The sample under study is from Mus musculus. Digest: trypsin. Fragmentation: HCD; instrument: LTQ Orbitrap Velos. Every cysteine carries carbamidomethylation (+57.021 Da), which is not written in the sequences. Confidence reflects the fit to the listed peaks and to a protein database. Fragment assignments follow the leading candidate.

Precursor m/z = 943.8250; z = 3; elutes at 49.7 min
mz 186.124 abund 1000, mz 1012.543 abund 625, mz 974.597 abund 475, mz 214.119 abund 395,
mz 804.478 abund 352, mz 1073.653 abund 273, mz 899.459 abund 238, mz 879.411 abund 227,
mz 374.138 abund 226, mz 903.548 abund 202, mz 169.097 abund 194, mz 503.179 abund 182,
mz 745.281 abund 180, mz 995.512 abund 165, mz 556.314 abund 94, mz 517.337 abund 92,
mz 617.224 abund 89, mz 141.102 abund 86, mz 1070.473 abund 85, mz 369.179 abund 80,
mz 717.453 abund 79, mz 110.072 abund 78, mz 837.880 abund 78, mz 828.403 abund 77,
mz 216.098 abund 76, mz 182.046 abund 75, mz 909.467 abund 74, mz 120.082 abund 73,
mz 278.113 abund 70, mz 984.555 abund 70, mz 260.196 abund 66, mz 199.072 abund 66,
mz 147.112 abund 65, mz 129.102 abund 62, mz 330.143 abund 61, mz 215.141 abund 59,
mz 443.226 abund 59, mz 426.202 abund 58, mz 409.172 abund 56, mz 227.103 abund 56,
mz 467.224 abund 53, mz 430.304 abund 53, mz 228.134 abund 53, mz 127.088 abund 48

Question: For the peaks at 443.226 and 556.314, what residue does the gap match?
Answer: The residue matching the gap of 113.088 is leucine or isoleucine (L/I), residue mass 113.084.

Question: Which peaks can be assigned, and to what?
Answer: y(1) +K (147.112) | y(2) +I (260.196) | y(4) +AV (430.304) | y(5) +S (517.337) | y(7) +SL (717.453) | y(8) +S (804.478) | y(9) +V (903.548) | y(10) +A (974.597) | y(11) +V (1073.653) | y(17)(2+) (909.467) | b(2) +KG (186.124) | b(4) +EQ (443.226) | b(5) +I (556.314) | b(9) (899.459) | b(10) +L (1012.543) | y(1)-18 (129.102) | b(2)-17 (169.097) | b(4)-17 (426.202) | b(10)-17 (995.512) | PE internal (227.103) | IN internal (228.134) | PEM(ox) internal (374.138) | PEM(ox)E internal (503.179) | PEM(ox)EN internal (617.224) | PEM(ox)ENQ internal (745.281)

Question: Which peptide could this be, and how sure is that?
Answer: KGEQINSAALPEM(ox)ENQVAVSSLSAVIK
Confidence: near certain, 99%